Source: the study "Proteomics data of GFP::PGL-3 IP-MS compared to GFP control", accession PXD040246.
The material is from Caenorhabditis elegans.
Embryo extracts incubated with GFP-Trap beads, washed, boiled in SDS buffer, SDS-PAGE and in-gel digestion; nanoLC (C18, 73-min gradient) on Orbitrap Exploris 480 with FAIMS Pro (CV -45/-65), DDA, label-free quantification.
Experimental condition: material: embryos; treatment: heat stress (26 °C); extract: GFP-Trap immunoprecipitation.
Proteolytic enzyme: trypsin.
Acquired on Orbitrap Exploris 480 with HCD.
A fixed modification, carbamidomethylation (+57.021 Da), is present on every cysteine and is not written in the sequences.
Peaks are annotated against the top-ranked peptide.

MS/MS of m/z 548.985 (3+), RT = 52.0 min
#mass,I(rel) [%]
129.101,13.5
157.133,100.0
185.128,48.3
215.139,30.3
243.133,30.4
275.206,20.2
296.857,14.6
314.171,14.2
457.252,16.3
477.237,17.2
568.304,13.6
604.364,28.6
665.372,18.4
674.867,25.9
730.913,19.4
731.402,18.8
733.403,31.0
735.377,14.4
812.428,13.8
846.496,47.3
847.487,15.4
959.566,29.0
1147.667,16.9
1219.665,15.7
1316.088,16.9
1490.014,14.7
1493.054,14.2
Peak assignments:
y2 +KK	275.206
y5 +TLD	604.364
y6 +E	733.403
y7 +I	846.496
y8 +L	959.566
y10 +ST	1147.667
y13²⁺ +IEA	730.913
b2 +AI	185.128
y1-H2O	129.101
y12-H2O²⁺	665.372
a2	157.133
int(TL)	215.139
int(IE)	243.133
int(IEA)	314.171
Ranking:
1. AIIEASTLIETLDKK 0.99
Calculated mass: 1643.9346 Da | Explained intensity: 68% | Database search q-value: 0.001 | Neutral mass: 1643.933 Da